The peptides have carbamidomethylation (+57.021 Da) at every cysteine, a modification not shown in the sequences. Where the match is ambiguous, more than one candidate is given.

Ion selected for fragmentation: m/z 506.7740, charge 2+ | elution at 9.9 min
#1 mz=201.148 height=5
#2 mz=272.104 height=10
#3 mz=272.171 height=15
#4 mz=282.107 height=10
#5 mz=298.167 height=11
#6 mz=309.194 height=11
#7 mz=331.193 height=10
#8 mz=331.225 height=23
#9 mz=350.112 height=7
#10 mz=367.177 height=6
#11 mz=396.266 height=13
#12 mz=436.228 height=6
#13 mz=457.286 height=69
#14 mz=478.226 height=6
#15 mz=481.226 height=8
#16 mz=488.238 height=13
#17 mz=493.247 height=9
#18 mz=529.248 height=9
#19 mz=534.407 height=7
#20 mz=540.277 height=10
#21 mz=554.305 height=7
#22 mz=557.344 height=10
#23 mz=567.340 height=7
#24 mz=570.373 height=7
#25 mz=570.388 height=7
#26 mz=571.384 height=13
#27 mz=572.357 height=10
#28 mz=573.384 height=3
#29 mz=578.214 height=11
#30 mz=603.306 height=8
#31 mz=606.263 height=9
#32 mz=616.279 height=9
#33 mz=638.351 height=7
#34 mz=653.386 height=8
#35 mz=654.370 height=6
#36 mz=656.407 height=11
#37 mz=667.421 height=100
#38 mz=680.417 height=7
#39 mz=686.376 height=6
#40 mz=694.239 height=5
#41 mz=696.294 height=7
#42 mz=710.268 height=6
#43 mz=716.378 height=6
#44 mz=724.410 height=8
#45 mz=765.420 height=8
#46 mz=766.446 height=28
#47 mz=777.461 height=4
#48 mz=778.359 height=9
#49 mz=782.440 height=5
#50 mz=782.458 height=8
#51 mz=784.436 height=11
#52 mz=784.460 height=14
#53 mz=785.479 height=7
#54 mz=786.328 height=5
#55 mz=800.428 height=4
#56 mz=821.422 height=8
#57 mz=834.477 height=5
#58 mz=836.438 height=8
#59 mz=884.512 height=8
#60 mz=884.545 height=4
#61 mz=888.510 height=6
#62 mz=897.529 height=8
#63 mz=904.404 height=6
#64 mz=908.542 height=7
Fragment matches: 272.171: y2 +PR | 457.286: y4 +GK | 570.373: y5 +L | 667.421: y6 +P | 782.458: y7 +D | 765.420: y7-17
Assignment: ETDPLGKPR (high)
Chemical formula: C43H73N13O15 | Share of listed intensity explained: 30% | Organism: Homo sapiens

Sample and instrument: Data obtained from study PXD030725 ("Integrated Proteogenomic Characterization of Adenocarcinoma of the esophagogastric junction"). Sample from Homo sapiens. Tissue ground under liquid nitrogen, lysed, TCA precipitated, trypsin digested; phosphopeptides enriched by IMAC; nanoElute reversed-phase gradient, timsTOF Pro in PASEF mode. Experimental condition: material: esophagogastric junction tissue. The proteins were cleaved with trypsin.